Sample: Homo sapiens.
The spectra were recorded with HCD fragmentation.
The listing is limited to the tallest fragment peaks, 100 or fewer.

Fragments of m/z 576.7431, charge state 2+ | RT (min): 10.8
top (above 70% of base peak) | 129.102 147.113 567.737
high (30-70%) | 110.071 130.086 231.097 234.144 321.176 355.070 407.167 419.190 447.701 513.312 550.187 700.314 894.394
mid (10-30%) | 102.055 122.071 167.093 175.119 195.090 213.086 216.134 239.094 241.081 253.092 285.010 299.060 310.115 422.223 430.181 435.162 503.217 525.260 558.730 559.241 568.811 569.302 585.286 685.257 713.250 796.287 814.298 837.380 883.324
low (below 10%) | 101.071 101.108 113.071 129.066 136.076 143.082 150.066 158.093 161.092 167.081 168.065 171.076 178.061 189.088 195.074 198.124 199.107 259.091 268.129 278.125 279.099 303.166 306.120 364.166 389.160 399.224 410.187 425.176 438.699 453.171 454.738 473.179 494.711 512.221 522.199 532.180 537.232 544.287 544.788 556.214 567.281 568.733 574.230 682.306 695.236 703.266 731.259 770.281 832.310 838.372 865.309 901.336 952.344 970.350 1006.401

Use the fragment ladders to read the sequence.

A neutral mass of 1151.472 Da follows from the precursor at m/z 576.7431 with charge 2+.

Series: y; read from: C-terminus; start: water plus a proton (19.018):
y1 147.113: +128.095 = K
y2 234.144: +87.031 = S
y3 321.176: +87.032 = S
y4 422.223: +101.047 = T
y5 585.286: +163.063 = Y
y6 700.314: +115.028 = D
y7 837.380: +137.066 = H
y8 894.394: +57.014 = G
Whole peptide (MH+) minus the last y ion: 258.08 = perhaps E + E

Beginning at a proton (1.007), read the b ions from the N-terminus:
b2 259.091: +258.084 = perhaps E + E
b4 453.171: +194.080 = possibly G + H
b6 731.259: +278.088 = possibly D + Y, or M + M(+15.99)
b7 832.310: +101.051 = T
Remaining mass between the last b ion and MH+ - H2O: 302.16 = a stretch that the mass alone does not identify

So far the sequence reads [gap 258.084]GHDYTSSK, with masses in place of the unread parts.

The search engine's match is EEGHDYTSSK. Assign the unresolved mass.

258.084 = EE (calculated 258.085)
Its calculated mass is 1151.473 Da, and the precursor gives 1151.472.

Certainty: 99%
What each peak is:
- 129.10: y1-H2O+
- 567.74: precursor-H2O++
- 147.11: y1+
- 550.19: b5-H2O+
- 130.09: y1-NH3+
- 700.31: y6+
- 110.07: immonium H
- 234.14: y2+
- 447.70: y8++
- 231.10: a2+
- 419.19: y7++
- 321.18: y3+
- 894.39: y8+
- 585.29: y5+
- 435.16: b4-H2O+
- 241.08: b2-H2O+
- 422.22: y4+
- 713.25: b6-H2O+
- 216.13: y2-H2O+
- 102.06: a1+
- 503.22: y9-H2O++
- 310.12: int GHD
- 814.30: b7-H2O+
- 253.09: int HD
- 837.38: y7+
- 425.18: a4+
- 453.17: b4+
- 259.09: b2+
- 512.22: y9++
- 901.34: b8-H2O+
- 731.26: b6+
- 438.70: y8-H2O++
- 136.08: immonium Y
- 682.31: y6-H2O+
- 101.11: immonium K
- 303.17: y3-H2O+
- 279.10: int DY
- 171.08: int TS-H2O
- 161.09: int TS-CO
- 473.18: int GHDY
- 567.28: y5-H2O+
- 703.27: a6+
- 410.19: y7-H2O++
- 832.31: b7+
- 189.09: int TS
- 1006.40: y9-NH3+